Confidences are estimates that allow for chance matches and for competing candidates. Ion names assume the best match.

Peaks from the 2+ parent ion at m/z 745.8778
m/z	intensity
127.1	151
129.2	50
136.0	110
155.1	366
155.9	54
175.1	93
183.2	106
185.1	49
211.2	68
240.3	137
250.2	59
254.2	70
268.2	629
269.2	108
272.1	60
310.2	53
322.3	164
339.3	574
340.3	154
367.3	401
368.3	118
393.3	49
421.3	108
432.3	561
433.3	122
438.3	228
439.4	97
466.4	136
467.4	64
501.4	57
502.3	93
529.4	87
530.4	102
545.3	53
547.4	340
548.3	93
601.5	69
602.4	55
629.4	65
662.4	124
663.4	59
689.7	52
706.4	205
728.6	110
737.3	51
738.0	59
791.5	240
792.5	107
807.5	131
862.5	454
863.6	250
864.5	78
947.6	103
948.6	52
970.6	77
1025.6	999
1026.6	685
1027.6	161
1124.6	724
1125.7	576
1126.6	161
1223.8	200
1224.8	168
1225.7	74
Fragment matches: 175.1 y1 +R; 432.3 y4 +GVT; 547.4 y5 +N[Deamidated]; 662.4 y6 +D; 791.5 y7 +E; 862.5 y8 +A; 1025.6 y9 +Y; 1124.6 y10 +V; 1223.8 y11 +V; 155.1 b2 +GP; 268.2 b3 +L; 367.3 b4 +V; 466.4 b5 +V; 629.4 b6 +Y; 529.4 y5-H2O; 530.4 y5-NH3; 250.2 b3-H2O; 127.1 a2; 240.3 a3; 339.3 a4; 438.3 a5; 601.5 a6; 136.0 Imm-Y; 368.3 b4 isotope; 433.3 y4 isotope; 548.3 y5 isotope; 663.4 y6 isotope; 792.5 y7 isotope; 863.6 y8 isotope; 1026.6 y9 isotope; 1125.7 y10 isotope; 1224.8 y11 isotope
Likeliest peptide: GPLVVYAEDN[Deamidated]GVTR (very likely)
Modified residues: deamidation on N10; Matched intensity: 76%; Bonds covered: 10 of 13; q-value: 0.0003; Protein match: Ribosomal protein RPL4 (RPL4, S8ESF3); Position in protein: 239-252; Species: Toxoplasma gondii; Precursor neutral mass: 1489.741 Da; Stretches of unproven order: G1-P2, G11-T13

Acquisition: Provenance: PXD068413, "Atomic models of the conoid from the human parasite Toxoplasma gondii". The specimen is from Toxoplasma gondii. Proteins were digested with trypsin. Measured on Orbitrap Eclipse. Expect fragment mass errors of up to 0.5 m/z.